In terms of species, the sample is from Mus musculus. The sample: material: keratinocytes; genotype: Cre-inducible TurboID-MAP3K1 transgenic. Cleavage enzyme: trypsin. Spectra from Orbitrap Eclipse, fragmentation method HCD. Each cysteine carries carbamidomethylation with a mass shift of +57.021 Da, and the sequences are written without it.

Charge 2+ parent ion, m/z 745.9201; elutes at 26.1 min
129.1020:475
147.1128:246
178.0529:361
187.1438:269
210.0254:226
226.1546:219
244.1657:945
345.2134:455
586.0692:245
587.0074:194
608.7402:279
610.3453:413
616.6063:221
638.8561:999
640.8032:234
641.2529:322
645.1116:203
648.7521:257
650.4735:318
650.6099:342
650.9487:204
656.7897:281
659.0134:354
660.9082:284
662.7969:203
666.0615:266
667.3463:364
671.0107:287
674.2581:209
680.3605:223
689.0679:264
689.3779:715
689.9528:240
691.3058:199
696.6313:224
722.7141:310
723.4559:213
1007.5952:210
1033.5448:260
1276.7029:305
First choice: ITGPDANVHLKTPK 99%
Modifications: none; Calculated mass: 1489.8253 Da; Error: +0.2 ppm; Intensity explained: 43%; Protein: AHNAK nucleoprotein (Ahnak, E9Q616); Species: Mus musculus; Neutral mass: 1489.826 Da; Stretches of unproven order: P4-D5, A6-V8, H9-K11
Fragment ions:
129.1020  y1-H2O
147.1128  y1
187.1438  a2
226.1546  y2-H2O
244.1657  y2
345.2134  y3
610.3453  y11^2+
638.8561  y12^2+
689.3779  y13^2+
723.4559  y6
1007.5952  y9
1276.7029  y12